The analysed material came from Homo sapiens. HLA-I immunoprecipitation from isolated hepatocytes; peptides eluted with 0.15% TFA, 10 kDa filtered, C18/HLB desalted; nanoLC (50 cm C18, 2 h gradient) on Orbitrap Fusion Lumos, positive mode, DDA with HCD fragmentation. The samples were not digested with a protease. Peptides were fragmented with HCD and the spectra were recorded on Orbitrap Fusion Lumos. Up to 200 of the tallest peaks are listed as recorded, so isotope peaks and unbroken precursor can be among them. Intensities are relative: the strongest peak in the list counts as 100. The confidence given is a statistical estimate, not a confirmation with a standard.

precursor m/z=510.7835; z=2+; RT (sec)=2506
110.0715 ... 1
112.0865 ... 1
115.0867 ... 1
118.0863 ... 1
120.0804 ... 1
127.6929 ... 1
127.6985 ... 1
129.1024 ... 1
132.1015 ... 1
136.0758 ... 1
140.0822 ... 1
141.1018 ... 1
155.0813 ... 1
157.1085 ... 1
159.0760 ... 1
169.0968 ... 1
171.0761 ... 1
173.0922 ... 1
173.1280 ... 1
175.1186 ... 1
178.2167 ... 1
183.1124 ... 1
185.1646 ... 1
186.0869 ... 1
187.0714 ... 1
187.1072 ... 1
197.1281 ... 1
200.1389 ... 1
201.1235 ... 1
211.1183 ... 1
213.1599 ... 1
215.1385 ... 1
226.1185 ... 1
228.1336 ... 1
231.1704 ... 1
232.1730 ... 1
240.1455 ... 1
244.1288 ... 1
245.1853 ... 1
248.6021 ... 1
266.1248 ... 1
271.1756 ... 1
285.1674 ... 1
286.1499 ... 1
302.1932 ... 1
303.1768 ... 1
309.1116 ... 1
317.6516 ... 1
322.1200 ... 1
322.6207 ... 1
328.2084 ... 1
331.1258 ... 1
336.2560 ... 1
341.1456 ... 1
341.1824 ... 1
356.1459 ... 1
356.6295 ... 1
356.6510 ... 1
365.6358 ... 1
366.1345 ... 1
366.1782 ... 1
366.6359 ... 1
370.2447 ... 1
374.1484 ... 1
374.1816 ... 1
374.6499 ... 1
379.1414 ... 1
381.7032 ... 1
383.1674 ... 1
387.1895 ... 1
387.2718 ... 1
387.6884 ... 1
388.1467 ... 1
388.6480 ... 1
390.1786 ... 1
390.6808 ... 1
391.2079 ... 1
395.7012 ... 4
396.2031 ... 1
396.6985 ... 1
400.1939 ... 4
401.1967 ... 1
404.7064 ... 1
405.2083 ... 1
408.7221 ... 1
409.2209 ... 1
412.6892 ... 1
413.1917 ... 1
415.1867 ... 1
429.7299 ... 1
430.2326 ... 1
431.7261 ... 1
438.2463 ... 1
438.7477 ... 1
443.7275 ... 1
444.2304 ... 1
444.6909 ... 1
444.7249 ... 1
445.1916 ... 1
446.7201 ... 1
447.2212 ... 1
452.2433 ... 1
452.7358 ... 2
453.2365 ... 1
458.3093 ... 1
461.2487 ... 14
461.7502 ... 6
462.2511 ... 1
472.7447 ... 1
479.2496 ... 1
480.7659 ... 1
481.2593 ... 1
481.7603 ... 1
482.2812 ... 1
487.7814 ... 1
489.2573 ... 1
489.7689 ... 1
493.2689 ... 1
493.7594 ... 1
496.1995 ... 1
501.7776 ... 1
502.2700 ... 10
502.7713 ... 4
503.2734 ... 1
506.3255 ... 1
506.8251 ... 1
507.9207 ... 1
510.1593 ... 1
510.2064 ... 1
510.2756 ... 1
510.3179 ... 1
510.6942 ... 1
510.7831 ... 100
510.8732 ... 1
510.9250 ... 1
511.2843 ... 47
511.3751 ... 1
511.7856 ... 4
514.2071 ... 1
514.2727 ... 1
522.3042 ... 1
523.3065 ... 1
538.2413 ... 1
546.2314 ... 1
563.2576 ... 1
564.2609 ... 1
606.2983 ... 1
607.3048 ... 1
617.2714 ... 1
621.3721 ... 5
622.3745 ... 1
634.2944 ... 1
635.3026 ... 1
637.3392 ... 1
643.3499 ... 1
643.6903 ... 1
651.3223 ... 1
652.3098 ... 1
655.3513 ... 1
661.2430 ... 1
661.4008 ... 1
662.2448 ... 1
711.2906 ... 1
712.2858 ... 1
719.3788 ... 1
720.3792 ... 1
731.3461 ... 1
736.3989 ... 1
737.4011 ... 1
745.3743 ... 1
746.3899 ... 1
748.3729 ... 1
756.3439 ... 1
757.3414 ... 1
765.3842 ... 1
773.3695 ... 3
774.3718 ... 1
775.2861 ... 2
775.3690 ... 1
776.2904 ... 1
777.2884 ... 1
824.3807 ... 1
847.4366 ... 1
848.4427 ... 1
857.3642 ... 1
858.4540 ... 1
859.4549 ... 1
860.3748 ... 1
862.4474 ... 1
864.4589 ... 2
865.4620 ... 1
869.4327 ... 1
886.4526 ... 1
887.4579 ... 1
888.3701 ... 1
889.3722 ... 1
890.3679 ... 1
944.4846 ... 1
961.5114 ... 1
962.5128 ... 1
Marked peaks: 118.0863: y1, 231.1704: y2, 387.2718: y3, 458.3093: y4, 621.3721: y5, 736.3989: y6, 864.4589: y7, 285.1674: b2, 400.1939: b3, 563.2576: b4, 634.2944: b5, 317.6516: b5^2+, 395.7012: b6^2+, 452.2433: b7^2+, 213.1599: y2-H2O, 370.2447: y3-NH3, 719.3788: y6-NH3, 847.4366: y7-NH3, 383.1674: b3-NH3, 546.2314: b4-NH3, 617.2714: b5-NH3, 773.3695: b6-NH3, 387.1895: b6-NH3^2+, 886.4526: b7-NH3, 443.7275: b7-NH3^2+, 606.2983: a5, 501.7776: prec-H2O^2+, 502.2700: prec-NH3^2+, 510.7831: prec^2+, 391.2079: YAR internal, 112.0865: R-NH3 immonium, 136.0758: Y immonium, 232.1730: y2 iso1, 387.6884: b6-NH3^2+ iso1, 396.2031: b6^2+ iso1, 401.1967: b3 iso1, 444.2304: b7-NH3^2+ iso1, 502.7713: prec-NH3^2+ iso1, 503.2734: prec-NH3^2+ iso2, 511.2843: prec^2+ iso1, 511.7856: prec^2+ iso2, 564.2609: b4 iso1, 607.3048: a5 iso1, 622.3745: y5 iso1, 635.3026: b5 iso1, 720.3792: y6-NH3 iso1, 737.4011: y6 iso1, 774.3718: b6-NH3 iso1, 775.3690: b6-NH3 iso2, 848.4427: y7-NH3 iso1, 865.4620: y7 iso1, 887.4579: b7-NH3 iso1
Matches:
1. RQDYARLV (prob. 0.99)
Formula: C44H73N15O13
Error: +1.2 ppm
Share of listed intensity explained: 76%
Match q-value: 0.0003
From protein: Kinectin (KTN1, Q86UP2)
Residues: 452-459
Taxon: Homo sapiens
Observed mass: 1019.552 Da
Residues whose order the peaks leave open: none